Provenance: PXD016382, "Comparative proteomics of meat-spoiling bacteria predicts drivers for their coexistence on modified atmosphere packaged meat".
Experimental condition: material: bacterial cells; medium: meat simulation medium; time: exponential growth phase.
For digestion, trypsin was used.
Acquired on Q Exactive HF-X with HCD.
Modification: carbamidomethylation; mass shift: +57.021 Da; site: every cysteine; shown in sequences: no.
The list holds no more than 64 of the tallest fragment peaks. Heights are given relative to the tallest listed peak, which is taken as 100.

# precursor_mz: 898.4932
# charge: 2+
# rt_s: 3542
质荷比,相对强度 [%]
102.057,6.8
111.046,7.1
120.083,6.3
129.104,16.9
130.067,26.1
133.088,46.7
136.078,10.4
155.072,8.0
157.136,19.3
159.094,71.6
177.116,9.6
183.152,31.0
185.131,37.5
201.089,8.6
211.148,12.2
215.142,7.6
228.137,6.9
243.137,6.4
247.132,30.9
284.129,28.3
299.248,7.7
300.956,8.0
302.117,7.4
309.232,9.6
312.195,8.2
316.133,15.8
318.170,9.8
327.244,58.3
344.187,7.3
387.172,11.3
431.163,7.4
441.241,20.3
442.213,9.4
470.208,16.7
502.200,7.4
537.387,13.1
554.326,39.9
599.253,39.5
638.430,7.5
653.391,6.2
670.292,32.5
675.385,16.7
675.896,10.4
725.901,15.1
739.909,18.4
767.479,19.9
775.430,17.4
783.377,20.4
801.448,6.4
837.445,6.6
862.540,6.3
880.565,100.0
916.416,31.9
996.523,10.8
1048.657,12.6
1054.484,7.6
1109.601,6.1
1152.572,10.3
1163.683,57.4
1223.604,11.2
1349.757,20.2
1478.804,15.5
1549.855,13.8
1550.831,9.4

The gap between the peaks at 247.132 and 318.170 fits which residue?
Taking the difference yields 71.038, in agreement with alanine (A), residue mass 71.037.

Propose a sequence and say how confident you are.
KVVPITEIPADWEALD (confident, 99%)

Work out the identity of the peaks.
247.132 (y2 +LD), 318.170 (y3 +A), 916.416 (y8), 327.244 (b3 +KVV), 537.387 (b5 +PI), 638.430 (b6 +T), 767.479 (b7 +E), 880.565 (b8 +I), 1048.657 (b10 +PA), 1163.683 (b11 +D), 1349.757 (b12 +W), 675.385 (b12++), 1478.804 (b13 +E), 739.909 (b13++), 1549.855 (b14 +A), 775.430 (b14++), 211.148 (b2-NH3), 309.232 (b3-H2O), 862.540 (b8-H2O), 299.248 (a3), 157.136 (int. AL-CO), 185.131 (int. AL), 201.089 (int. EA), 215.142 (int. IT), 243.137 (int. EI), 284.129 (int. PAD), 302.117 (int. DW), 312.195 (int. PIT), 316.133 (int. WE), 344.187 (int. ITE), 387.172 (int. WEA), 431.163 (int. DWE), 441.241 (int. PITE), 470.208 (int. PADW), 502.200 (int. ADWE), 554.326 (int. PITEI), 599.253 (int. PADWE), 670.292 (int. PADWEA), 102.057 (imm E), 159.094 (imm W)

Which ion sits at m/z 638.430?
m/z 638.430 = b6; the first 6 residues (KVVPIT), charge 1+.

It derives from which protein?
Phosphoglycerate kinase (pgk, A0A1D2KJJ8, Brochothrix thermosphacta), residues 279 to 294.

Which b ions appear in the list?
b3, b5, b6, b7, b8, b10, b11, b12, b13 and b14.

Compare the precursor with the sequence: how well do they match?
Calc. m/z 898.4775, error +17.5 ppm.